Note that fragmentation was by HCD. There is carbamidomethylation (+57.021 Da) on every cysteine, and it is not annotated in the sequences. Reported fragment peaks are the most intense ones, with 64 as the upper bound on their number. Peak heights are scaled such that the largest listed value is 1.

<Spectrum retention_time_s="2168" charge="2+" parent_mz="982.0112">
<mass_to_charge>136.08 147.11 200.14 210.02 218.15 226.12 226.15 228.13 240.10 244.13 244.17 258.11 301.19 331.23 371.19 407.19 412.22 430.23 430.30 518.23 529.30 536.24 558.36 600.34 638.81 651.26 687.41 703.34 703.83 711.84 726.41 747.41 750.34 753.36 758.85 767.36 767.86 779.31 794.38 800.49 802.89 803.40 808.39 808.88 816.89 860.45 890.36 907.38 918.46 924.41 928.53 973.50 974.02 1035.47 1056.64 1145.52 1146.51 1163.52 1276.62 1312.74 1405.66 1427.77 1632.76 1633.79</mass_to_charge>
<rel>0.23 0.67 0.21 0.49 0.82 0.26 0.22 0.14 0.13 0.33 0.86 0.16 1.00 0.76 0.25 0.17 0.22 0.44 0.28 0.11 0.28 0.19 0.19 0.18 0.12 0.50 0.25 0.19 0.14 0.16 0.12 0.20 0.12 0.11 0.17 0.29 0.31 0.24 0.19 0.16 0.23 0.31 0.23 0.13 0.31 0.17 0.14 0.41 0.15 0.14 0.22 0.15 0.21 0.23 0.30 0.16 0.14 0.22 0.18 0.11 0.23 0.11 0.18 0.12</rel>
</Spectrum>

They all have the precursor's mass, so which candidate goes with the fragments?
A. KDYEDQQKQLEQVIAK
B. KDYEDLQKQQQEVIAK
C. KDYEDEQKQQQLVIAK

A, namely KDYEDQQKQLEQVIAK.

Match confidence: 99%
Labelled peaks: 147.11 y1+ | 218.15 y2+ | 331.23 y3+ | 430.30 y4+ | 558.36 y5+ | 687.41 y6+ | 800.49 y7+ | 928.53 y8+ | 1056.64 y9+ | 1312.74 y11+ | 1427.77 y12+ | 860.45 y14++ | 244.13 b2+ | 407.19 b3+ | 536.24 b4+ | 651.26 b5+ | 779.31 b6+ | 907.38 b7+ | 1035.47 b8+ | 1163.52 b9+ | 1276.62 b10+ | 638.81 b10++ | 1405.66 b11+ | 703.34 b11++ | 767.36 b12++ | 1632.76 b13+ | 816.89 b13++ | 200.14 y2-H2O+ | 226.12 b2-H2O+ | 518.23 b4-H2O+ | 890.36 b7-NH3+ | 1145.52 b9-H2O+ | 1146.51 b9-NH3+ | 758.85 b12-NH3++ | 808.39 b13-NH3++ | 973.50 precursor-NH3++ | 228.13 int(QV) | 240.10 int(EQ-H2O) | 258.11 int(EQ) | 371.19 int(QLE) | 136.08 Y immonium | 767.86 b12++ M+1